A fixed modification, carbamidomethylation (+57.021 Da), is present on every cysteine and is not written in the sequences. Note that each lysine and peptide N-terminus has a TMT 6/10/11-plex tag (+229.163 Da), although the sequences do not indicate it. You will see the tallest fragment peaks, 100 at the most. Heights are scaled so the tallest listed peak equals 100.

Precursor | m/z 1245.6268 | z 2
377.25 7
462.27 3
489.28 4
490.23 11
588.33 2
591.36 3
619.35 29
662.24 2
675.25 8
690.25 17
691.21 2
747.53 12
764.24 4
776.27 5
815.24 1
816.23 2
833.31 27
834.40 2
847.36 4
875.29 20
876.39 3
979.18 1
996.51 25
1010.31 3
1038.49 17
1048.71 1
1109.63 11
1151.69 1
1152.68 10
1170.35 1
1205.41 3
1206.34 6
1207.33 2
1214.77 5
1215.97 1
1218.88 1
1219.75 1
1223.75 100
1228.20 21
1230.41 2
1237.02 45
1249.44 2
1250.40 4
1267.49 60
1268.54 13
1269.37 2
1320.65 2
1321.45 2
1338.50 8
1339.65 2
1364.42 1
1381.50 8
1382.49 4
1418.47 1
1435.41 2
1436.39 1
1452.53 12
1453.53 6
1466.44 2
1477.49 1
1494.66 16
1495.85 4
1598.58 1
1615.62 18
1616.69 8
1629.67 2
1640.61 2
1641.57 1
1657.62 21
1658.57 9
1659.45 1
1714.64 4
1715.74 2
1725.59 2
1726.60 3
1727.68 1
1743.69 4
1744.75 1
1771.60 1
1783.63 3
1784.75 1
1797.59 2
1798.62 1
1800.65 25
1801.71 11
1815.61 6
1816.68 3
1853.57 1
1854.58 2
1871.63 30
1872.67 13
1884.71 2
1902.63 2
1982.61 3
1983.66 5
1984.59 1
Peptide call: FIEAGQYNDNLYGTSVQSVR (confident)
Modifications: only the fixed ones
Elemental formula: C107[13C]4H169N28[15N]O36
Calculated monoisotopic mass: 2489.2390 Da
Taxon: Mus musculus
Ions assigned:
y4+ 489.28
y5+ 588.33
y6+ 675.25
y7+ 776.27
y8+ 833.31
y9+ 996.51
y10+ 1109.63
y11+ 1223.75
y12+ 1338.50
y13+ 1452.53
y14+ 1615.62
y15+ 1743.69
y16+ 1800.65
y17+ 1871.63
b1+ 377.25
b2+ 490.23
b3+ 619.35
b4+ 690.25
b5+ 747.53
b6+ 875.29
b7+ 1038.49
b8+ 1152.68
b9+ 1267.49
b10+ 1381.50
b11+ 1494.66
b12+ 1657.62
b13+ 1714.64
b14+ 1815.61
b15+ 1902.63
y8-NH3+ 816.23
y11-H2O+ 1205.41
y11-NH3+ 1206.34
y15-NH3+ 1726.60
y16-NH3+ 1783.63
b9-NH3+ 1250.40
b12-NH3+ 1640.61
b14-H2O+ 1797.59
a2+ 462.27
a3+ 591.36
a6+ 847.36
a7+ 1010.31
a12+ 1629.67
b4+ iso1 691.21
y8+ iso1 834.40
b6+ iso1 876.39
y11-NH3+ iso1 1207.33
b9+ iso1 1268.54
y12+ iso1 1339.65
b10+ iso1 1382.49
y13+ iso1 1453.53
b11+ iso1 1495.85
y14+ iso1 1616.69
b12-NH3+ iso1 1641.57
b12+ iso1 1658.57
b13+ iso1 1715.74
y15-NH3+ iso1 1727.68
y15+ iso1 1744.75
y16-NH3+ iso1 1784.75
y16+ iso1 1801.71
b14+ iso1 1816.68
y17+ iso1 1872.67

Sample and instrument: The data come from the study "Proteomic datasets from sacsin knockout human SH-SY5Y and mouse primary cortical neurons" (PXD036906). Source species: Mus musculus. Proteins were subjected to digestion with trypsin. The technique used to fragment the peptides was CID. Expect fragment mass errors of up to 0.5 m/z.